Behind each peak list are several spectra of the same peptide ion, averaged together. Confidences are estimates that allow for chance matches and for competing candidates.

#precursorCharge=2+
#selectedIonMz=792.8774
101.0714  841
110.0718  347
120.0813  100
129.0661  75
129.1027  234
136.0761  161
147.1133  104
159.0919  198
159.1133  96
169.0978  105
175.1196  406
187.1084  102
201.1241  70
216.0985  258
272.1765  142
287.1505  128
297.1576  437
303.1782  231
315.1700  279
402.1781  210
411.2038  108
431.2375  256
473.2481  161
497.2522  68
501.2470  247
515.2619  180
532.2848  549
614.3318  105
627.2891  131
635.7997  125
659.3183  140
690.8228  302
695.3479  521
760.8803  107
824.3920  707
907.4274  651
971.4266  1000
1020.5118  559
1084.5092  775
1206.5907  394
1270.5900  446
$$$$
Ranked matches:
* VSQWLM[+15.9949]EYTQQR (99%)
Calculated mass: 1583.7402 Da | Intensity explained: 87%
Ion assignments:
175.1196 y1 +R
303.1782 y2 +Q
431.2375 y3 +Q
532.2848 y4 +T
695.3479 y5 +Y
824.3920 y6 +E
971.4266 y7 +M[+15.9949]
1084.5092 y8 +L
1270.5900 y9 +W
635.7997 y9^2
187.1084 b2 +VS
315.1700 b3 +Q
501.2470 b4 +W
614.3318 b5 +L
515.2619 y4-NH3
907.4274 y7-CH4SO
1020.5118 y8-CH4SO
1206.5907 y9-CH4SO
627.2891 y9-NH3^2
690.8228 y10-H2O^2
169.0978 b2-H2O
297.1576 b3-H2O
159.1133 a2
473.2481 a4
760.8803 parent-CH4SO^2
216.0985 internal SQ
402.1781 internal SQW
101.0714 imm Q
136.0761 imm Y
159.0919 imm W

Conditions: The sample was taken from Escherichia coli. Fragmentation type: HCD.